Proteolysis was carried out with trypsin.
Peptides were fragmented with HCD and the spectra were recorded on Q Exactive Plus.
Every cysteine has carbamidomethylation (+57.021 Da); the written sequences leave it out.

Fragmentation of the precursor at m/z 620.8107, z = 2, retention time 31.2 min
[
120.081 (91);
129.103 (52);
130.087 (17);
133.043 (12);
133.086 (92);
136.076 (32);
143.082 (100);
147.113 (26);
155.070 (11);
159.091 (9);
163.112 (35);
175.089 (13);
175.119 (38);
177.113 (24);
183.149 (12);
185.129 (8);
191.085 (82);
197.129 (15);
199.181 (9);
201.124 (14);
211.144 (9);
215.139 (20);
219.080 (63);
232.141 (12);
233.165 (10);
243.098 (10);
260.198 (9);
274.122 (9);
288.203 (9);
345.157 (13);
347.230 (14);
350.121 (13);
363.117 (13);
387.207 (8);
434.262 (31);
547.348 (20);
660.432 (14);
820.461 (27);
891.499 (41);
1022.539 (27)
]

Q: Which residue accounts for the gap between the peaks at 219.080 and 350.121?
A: The spacing of 131.041 matches methionine (M), whose residue mass is 131.040.

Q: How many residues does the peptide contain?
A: 11 residues in total.

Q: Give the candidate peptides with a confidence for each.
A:
1) SMMACLLSSLK	0.99

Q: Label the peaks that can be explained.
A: a2 = 191.085; b2 = 219.080; y1-H2O = 129.103; y8 = 891.499; y4 = 434.262; y7 = 820.461; y9 = 1022.539; y1 = 147.113; y5 = 547.348; y1-NH3 = 130.087; y6 = 660.432; y3 = 347.230; b3 = 350.121; int(ACL) = 345.157; int(MAC) = 363.117; imm(C(cam)) = 133.043; y2 = 260.198; int(CLL) = 387.207

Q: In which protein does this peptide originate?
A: Protein O-GlcNAcase (OGA, O60502), residues 859 to 869.

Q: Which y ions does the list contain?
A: y1, y2, y3, y4, y5, y6, y7, y8 and y9.

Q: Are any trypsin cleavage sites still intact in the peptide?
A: Zero missed sites.